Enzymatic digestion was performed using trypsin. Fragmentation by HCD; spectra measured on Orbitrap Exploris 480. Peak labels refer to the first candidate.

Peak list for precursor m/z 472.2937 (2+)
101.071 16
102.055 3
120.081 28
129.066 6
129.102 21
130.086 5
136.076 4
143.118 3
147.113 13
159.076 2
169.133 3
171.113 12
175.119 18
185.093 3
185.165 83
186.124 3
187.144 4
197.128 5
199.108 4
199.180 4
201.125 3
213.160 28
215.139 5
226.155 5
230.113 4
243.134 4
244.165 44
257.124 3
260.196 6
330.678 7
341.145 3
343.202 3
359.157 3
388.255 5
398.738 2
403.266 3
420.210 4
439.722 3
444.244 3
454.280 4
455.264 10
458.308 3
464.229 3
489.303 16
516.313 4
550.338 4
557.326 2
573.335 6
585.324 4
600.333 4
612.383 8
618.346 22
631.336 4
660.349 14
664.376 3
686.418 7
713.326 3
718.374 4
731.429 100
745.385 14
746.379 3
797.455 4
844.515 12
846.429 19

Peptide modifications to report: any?
The answer is no.

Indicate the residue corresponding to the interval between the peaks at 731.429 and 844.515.
The step is 113.086; leucine or isoleucine (L/I) has residue mass 113.084 and matches it.

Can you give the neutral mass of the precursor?
Applying (m/z − 1.00728) × 2 yields 942.573 Da.

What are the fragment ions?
[(102.055, "immonium E"), (129.102, "y1-18"), (130.086, "y1-17"), (147.113, "y1"), (159.076, "int TG"), (185.165, "a2"), (213.160, "b2"), (215.139, "int LE-28"), (230.113, "int TGA"), (243.134, "int LE"), (260.196, "y2"), (359.157, "int ETGA"), (388.255, "y4"), (489.303, "y5"), (600.333, "y6-18"), (618.346, "y6"), (731.429, "y7"), (844.515, "y8")]

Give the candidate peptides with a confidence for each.
#1 VILETGALK | 0.99
Apparently also in the isolation window: GAQLDVLAR, charge 2, m/z 471.77; its peaks: b2 129.066, y1 175.119, b3 257.124, y4 458.308, y5 573.335, y6 686.418